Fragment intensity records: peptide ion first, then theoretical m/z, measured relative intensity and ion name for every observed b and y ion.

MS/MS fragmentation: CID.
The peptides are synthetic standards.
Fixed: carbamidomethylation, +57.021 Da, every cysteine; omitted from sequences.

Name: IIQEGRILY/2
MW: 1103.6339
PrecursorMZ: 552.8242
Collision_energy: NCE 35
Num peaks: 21
182.081 22 y1+
227.175 28 b2+
295.165 24 y2+
311.190 1 y5++
349.203 5 b6++
355.234 19 b3+
405.745 29 b7++
408.249 3 y3+
439.740 100 y7++
462.287 77 b8++
484.277 16 b4+
496.282 8 y8++
541.298 2 b5+
564.350 3 y4+
621.372 35 y5+
697.399 13 b6+
750.414 45 y6+
810.483 63 b7+
878.473 53 y7+
923.567 58 b8+
991.557 3 y8+

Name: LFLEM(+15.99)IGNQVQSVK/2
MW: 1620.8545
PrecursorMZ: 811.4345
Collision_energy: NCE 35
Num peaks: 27
246.181 5 y2+
261.160 6 b2+
333.213 31 y3+
374.244 5 b3+
430.235 1 y8++
461.272 28 y4+
503.286 11 b4+
560.295 29 y10++
560.340 29 y5+
624.816 10 y11++
650.322 17 b5+
681.358 32 y12++
688.399 18 y6+
763.406 46 b6+
802.442 63 y7+
820.427 4 b7+
859.463 100 y8+
934.470 6 b8+
972.547 30 y9+
1062.529 13 b9+
1119.583 28 y10+
1161.597 32 b10+
1248.625 13 y11+
1289.656 38 b11+
1361.709 5 y12+
1376.688 10 b12+
1475.756 33 b13+

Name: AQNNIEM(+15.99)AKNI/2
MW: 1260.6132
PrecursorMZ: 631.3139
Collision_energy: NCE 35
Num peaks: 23
200.103 27 b2+
246.145 39 y2+
314.146 11 b3+
361.181 1 y6++
374.240 40 y3+
428.189 20 b4+
445.277 32 y4+
508.745 37 b9++
531.766 10 y9++
541.273 69 b5+
565.767 100 b10++
592.312 49 y5+
595.795 14 y10++
670.315 17 b6+
721.355 93 y6+
817.351 29 b7+
834.439 30 y7+
888.388 46 b8+
948.482 23 y8+
1016.483 85 b9+
1062.525 75 y9+
1130.526 4 b10+
1190.583 1 y10+

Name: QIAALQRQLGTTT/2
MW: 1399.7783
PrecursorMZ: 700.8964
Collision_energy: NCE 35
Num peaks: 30
221.113 5 y2+
242.150 8 b2+
313.187 5 b3+
322.161 4 y3+
379.182 7 y4+
384.224 6 b4+
391.238 1 b7++
452.746 3 y8++
455.267 3 b8++
492.266 14 y5+
497.308 11 b5+
509.288 2 y9++
544.807 2 y10++
580.325 4 y11++
620.325 9 y6+
625.367 9 b6+
636.867 1 y12++
641.367 39 b12++
776.426 27 y7+
781.468 13 b7+
904.485 30 y8+
909.526 28 b8+
1017.569 17 y9+
1022.611 100 b9+
1079.632 22 b10+
1088.606 15 y10+
1159.643 28 y11+
1180.680 18 b11+
1272.727 1 y12+
1281.727 1 b12+

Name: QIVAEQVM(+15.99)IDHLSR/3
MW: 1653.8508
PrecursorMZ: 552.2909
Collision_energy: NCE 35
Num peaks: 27
175.119 2 y1+
188.121 1 y3++
242.150 3 b2+
256.651 3 y4++
262.151 2 y2+
314.164 2 y5++
341.218 2 b3+
370.706 4 y6++
375.235 2 y3+
412.255 1 b4+
444.224 11 y7++
493.758 18 y8++
512.294 5 y4+
557.787 13 y9++
622.309 62 y10++
627.321 3 y5+
657.827 100 y11++
669.357 1 b6+
697.361 2 b12++
707.361 53 y12++
740.405 3 y6+
740.877 3 b13++
768.425 1 b7+
887.440 2 y7+
915.460 1 b8+
986.509 1 y8+
1028.544 1 b9+

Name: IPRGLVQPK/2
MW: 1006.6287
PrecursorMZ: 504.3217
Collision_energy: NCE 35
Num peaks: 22
147.113 1 y1+
211.144 1 b2+
244.166 36 y2+
269.179 1 b5++
318.713 1 b6++
321.203 1 y6++
367.245 2 b3+
372.224 1 y3+
382.742 2 b7++
399.253 3 y7++
424.267 1 b4+
431.269 1 b8++
447.780 10 y8++
471.293 2 y4+
537.351 2 b5+
584.377 1 y5+
636.419 16 b6+
641.398 3 y6+
764.478 100 b7+
797.499 1 y7+
861.531 1 b8+
894.552 1 y8+

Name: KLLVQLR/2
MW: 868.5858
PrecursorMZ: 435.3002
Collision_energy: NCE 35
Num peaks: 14
175.119 2 y1+
242.186 8 b2+
258.169 1 y4++
288.203 2 y2+
314.711 1 y5++
355.270 6 b3+
371.253 1 y6++
416.262 15 y3+
454.339 5 b4+
515.330 30 y4+
582.397 1 b5+
628.414 100 y5+
695.481 3 b6+
741.498 91 y6+

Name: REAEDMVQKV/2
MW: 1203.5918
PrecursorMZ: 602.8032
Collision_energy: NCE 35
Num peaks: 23
246.181 17 y2+
286.151 2 b2+
301.132 1 b5++
357.188 13 b3+
360.191 1 y6++
366.653 1 b6++
374.240 5 y3+
416.187 4 b7++
424.713 1 y7++
460.231 1 y8++
473.308 3 y4+
480.216 1 b8++
486.231 12 b4+
544.264 5 b9++
604.349 1 y5+
719.376 4 y6+
732.298 33 b6+
831.367 75 b7+
848.418 1 y7+
919.455 1 y8+
959.425 100 b8+
1048.498 1 y9+
1087.520 3 b9+